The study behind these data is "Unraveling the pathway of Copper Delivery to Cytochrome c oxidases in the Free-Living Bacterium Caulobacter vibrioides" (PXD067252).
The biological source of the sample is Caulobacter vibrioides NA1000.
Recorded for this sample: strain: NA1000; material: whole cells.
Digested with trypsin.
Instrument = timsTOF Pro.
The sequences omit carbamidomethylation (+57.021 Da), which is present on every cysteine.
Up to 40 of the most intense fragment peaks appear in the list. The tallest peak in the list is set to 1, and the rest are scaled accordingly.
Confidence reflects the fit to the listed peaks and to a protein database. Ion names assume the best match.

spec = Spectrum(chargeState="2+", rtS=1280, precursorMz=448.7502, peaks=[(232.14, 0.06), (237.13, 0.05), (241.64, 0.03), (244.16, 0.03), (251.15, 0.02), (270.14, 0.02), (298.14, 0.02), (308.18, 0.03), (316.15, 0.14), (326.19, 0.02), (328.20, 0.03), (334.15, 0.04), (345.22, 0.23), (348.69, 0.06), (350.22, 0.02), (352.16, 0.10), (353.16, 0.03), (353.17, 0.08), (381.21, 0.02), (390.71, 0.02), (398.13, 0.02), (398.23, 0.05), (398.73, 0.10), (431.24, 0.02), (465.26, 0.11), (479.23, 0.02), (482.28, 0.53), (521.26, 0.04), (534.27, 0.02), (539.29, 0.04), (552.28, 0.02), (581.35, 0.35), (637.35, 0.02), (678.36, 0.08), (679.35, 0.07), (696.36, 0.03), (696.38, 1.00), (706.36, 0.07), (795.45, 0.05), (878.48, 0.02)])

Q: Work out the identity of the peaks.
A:
* 232.14 = y2 +GR
* 345.22 = y3 +I
* 482.28 = y4 +H
* 581.35 = y5 +V
* 696.38 = y6 +D
* 348.69 = y6²⁺
* 795.45 = y7 +V
* 316.15 = b3 +TVD
* 552.28 = b5 +VH
* 465.26 = y4-NH3
* 678.36 = y6-H2O
* 679.35 = y6-NH3
* 298.14 = b3-H2O
* 534.27 = b5-H2O
* 237.13 = VH internal
* 251.15 = HI internal
* 352.16 = DVH internal

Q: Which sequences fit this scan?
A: TVDVHIGR
Posterior probability: 99%